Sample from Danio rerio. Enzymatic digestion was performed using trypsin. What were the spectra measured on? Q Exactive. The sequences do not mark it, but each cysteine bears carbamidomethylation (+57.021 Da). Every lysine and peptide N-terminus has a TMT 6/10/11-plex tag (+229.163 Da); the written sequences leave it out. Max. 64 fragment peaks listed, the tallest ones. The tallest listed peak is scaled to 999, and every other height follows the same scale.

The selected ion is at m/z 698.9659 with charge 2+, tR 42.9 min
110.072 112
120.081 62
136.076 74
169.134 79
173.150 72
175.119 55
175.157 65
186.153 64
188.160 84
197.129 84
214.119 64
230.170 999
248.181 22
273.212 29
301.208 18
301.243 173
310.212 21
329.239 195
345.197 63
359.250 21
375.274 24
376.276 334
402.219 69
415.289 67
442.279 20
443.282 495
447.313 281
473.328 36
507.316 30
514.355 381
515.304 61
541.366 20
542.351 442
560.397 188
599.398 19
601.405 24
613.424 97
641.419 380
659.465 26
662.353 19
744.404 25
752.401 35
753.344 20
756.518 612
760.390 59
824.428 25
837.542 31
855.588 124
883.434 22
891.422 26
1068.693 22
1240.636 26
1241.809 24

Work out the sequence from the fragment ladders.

With a charge of 2+, the precursor at m/z 698.9659 amounts to 1395.917 Da as a neutral molecule.

Reading the y ions from the C-terminus, with water plus a proton (19.018) as the start:
y1 376.276: +357.258 = K(+229.16)
y2 447.313: +71.037 = A
y3 560.397: +113.084 = L/I
y4 659.465: +99.068 = V
y5 756.518: +97.053 = P
y6 855.588: +99.070 = V
y8 1068.693: +213.105 = a gap, perhaps G + R, or N + V
From the final y ion to the full peptide (MH+): 328.23 = V with the terminal +229.16

b ions: N-terminus first, starting mass one proton (1.007):
b1 329.239: +328.232 = V with the terminal +229.16
b2 443.282: +114.043 = N
b3 542.351: +99.069 = V
b4 641.419: +99.068 = V
b6 837.542: +196.123 = a gap, perhaps P + V
MH+ - H2O - last b ion: 541.37 = a gap, left open

With a calculated mass of 1395.922 Da, VNVVPVIAK is the matched peptide. The masses do not tell L from I, so that choice is not read from the ladders.

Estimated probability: 99%
Annotated peaks: 169.134 [int VP-CO], 197.129 [int VP], 214.119 [int NV], 230.170 [cleaved tag], 301.243 [a(1)], 310.212 [int PVI], 329.239 [b(1)], 359.250 [y(1)-NH3], 376.276 [y(1)], 415.289 [a(2)], 443.282 [b(2)], 447.313 [y(2)], 514.355 [a(3)], 542.351 [b(3)], 560.397 [y(3)], 613.424 [a(4)], 641.419 [b(4)], 659.465 [y(4)], 756.518 [y(5)], 837.542 [b(6)], 855.588 [y(6)], 1068.693 [y(8)]